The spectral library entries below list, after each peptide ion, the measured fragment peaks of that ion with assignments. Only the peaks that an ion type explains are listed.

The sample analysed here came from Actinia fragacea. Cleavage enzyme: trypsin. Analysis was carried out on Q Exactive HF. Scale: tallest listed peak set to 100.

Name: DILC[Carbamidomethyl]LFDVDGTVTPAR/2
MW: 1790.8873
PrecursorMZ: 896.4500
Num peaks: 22
133.043 11 immonium C(cam)
175.118 14 y(1)
201.123 38 a(2)
229.118 57 b(2)
246.126 20 int LC[Carbamidomethyl]-CO
274.121 31 int LC[Carbamidomethyl]
342.201 28 b(3)
343.208 43 y(3)
387.205 12 int ILC[Carbamidomethyl]
444.254 29 y(4)
502.230 26 b(4)
536.215 12 int C[Carbamidomethyl]LFD
543.322 11 y(5)
615.316 9 b(5)
644.371 6 y(6)
701.391 52 y(7)
816.418 55 y(8)
915.486 39 y(9)
1030.512 60 y(10)
1177.581 100 y(11)
1290.665 47 y(12)
1450.695 29 y(13)
Confidence: 99%

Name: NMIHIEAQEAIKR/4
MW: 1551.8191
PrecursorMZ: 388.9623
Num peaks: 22
101.071 34 immonium Q
102.055 72 immonium E
104.053 30 immonium M
110.071 76 immonium H
175.118 89 y(1)
215.138 45 int IE-CO
223.155 30 int IH-CO
243.133 27 int IE
244.171 36 y(4)^2
251.149 75 int IH
303.213 63 y(2)
364.211 28 y(6)-NH3^2
398.889 100 y(10)^3
408.239 53 y(7)^2
416.296 75 y(3)
436.584 34 y(11)^3
463.754 54 y(8)-H2O^2
472.759 66 y(8)^2
487.333 73 y(4)
529.301 62 y(9)^2
616.375 79 y(5)
815.470 35 y(7)
Confidence: 99%